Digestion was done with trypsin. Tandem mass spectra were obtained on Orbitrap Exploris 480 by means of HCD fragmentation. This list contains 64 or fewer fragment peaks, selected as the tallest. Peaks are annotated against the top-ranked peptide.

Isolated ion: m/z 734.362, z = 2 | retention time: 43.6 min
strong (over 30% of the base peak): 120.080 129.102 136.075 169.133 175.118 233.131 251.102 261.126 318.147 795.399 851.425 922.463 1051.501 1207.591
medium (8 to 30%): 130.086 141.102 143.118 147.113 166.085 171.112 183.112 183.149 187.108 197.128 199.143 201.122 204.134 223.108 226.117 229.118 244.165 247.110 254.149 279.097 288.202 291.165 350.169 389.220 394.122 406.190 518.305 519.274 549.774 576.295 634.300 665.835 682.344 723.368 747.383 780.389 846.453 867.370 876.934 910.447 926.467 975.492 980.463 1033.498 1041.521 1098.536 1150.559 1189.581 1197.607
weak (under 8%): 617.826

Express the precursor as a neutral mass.
1466.709 Da, the result of (m/z minus 1.00728) times 2.

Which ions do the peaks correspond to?
147.113 [y1 +K]; 204.134 [y2 +G]; 291.165 [y3 +S]; 406.190 [y4 +D]; 519.274 [y5 +L]; 576.295 [y6 +G]; 723.368 [y7 +F]; 780.389 [y8 +G]; 851.425 [y9 +A]; 922.463 [y10 +A]; 1051.501 [y11 +E]; 1150.559 [y12 +V]; 1207.591 [y13 +G]; 261.126 [b2 +M(+15.99)I]; 318.147 [b3 +G]; 129.102 [y1-H2O]; 130.086 [y1-NH3]; 187.108 [y2-NH3]; 1033.498 [y11-H2O]; 1189.581 [y13-H2O]; 197.128 [b2-CH4SO]; 254.149 [b3-CH4SO]; 233.131 [a2]; 143.118 [int. IG-CO]; 171.112 [int. IG]; 201.122 [int. VE-CO]; 229.118 [int. VE]; 120.080 [imm. F]

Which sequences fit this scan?
M(+15.99)IGVEAAGFGLDSGK
Posterior probability: 0.99

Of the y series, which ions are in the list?
y1, y2, y3, y4, y5, y6, y7, y8, y9, y10, y11, y12 and y13.

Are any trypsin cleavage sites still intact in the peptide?
Missed sites: 0.